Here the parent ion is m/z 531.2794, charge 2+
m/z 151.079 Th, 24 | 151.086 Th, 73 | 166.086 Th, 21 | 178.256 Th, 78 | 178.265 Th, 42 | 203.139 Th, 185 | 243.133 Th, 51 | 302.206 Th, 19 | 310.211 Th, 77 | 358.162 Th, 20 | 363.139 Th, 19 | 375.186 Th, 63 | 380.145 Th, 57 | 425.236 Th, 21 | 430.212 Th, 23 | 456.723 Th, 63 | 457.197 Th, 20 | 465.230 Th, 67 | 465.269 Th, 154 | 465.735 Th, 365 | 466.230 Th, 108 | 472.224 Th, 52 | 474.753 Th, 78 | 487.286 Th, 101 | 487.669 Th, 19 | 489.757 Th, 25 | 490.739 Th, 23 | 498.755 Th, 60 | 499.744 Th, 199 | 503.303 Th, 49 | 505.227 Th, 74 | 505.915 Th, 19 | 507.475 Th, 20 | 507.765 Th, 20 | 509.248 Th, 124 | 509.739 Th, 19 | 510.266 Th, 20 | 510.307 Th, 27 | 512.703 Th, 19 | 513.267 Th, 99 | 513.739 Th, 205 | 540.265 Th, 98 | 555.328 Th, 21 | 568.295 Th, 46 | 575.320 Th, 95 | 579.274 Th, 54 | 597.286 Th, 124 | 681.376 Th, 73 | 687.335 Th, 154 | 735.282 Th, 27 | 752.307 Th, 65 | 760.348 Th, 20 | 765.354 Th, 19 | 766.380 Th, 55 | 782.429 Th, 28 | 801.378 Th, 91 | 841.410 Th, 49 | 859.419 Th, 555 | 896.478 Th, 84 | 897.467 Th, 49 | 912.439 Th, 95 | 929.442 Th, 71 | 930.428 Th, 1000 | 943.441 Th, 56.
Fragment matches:
ion	m/z
b7	859.42
y2	203.14
y4	465.27
b5	597.29
b8-18	912.44
b5-18	579.27
b7-18	841.41
b6	760.35
y3	302.21
Candidate sequences: {"EPELQYVAL": "strong"}
Molecular formula: C49H76N10O16; Monoisotopic mass: 1060.5441 Da; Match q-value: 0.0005; Protein: AP-1 complex subunit beta-1 (AP1B1, Q10567); Residues: 295-303; Precursor neutral mass: 1060.544 Da
Probably mixed in: LPVDDFNEL/2 at m/z 531.26, with b3 310.21, y3 375.19, b4 425.24, b5 540.27, b6 687.34, y6 752.31, b7 801.38

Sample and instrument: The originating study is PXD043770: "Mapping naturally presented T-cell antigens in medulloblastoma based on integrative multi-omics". Sample origin: Homo sapiens. The sample: material: brain tumor tissue; clinical group: medulloblastoma; extract: HLA class I immunoprecipitation (W6/32). A protease was not used on the sample before the peptides were measured. Fragmentation was carried out by CID, with Orbitrap Fusion Lumos as the instrument.